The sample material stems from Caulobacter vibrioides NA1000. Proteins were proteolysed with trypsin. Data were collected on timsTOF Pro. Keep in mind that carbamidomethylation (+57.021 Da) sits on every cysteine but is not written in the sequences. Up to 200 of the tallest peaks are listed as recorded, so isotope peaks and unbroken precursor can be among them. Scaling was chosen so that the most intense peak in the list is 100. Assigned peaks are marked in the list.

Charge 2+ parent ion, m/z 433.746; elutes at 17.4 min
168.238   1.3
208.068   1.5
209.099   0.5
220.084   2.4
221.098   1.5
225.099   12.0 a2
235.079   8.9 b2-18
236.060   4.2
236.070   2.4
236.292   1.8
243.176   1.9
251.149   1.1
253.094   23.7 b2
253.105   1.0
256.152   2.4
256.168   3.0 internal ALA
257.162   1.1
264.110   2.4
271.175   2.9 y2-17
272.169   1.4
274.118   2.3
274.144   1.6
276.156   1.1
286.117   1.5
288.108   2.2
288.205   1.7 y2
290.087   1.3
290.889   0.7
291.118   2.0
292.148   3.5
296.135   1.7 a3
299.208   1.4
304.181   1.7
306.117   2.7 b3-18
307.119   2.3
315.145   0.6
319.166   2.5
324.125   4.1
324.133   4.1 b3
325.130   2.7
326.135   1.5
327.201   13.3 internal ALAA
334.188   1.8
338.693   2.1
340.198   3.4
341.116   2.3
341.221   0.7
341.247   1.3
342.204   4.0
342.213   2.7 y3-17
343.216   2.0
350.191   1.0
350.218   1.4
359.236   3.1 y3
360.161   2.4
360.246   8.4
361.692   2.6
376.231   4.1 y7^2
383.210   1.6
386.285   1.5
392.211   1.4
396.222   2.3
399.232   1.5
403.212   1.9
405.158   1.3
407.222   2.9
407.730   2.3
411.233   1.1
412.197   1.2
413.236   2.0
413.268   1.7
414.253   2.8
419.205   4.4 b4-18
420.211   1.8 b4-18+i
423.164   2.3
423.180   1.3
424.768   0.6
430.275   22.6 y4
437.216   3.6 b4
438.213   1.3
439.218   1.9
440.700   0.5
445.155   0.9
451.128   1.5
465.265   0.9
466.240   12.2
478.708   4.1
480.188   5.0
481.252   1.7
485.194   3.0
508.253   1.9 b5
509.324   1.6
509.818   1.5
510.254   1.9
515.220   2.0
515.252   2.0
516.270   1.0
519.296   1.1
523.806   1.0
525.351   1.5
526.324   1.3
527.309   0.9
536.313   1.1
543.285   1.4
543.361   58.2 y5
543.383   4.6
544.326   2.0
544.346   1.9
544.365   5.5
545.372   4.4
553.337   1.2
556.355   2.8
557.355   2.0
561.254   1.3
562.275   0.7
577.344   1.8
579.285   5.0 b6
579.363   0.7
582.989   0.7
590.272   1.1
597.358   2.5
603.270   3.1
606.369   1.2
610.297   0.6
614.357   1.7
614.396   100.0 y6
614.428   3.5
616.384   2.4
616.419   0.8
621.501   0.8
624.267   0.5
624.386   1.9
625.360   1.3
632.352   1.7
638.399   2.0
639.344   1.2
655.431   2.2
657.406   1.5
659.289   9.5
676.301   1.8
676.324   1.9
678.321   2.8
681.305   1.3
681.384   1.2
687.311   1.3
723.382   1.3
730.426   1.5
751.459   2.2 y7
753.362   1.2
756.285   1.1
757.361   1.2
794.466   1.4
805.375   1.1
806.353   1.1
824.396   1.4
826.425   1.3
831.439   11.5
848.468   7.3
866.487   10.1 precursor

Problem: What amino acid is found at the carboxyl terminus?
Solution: Arginine [R].

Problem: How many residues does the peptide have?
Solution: Residues: 8.

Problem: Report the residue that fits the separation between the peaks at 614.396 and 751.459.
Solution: The residue matching the gap of 137.063 is histidine (H), residue mass 137.059.

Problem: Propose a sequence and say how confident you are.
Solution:
#1 DHALAAIR - secure

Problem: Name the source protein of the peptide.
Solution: Transcriptional regulator vanR (vanR, A0A0H3C9V9), residues 213 to 220.

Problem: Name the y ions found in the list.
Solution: y2, y3, y4, y5, y6 and y7.

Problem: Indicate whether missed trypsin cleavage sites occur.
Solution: No missed sites.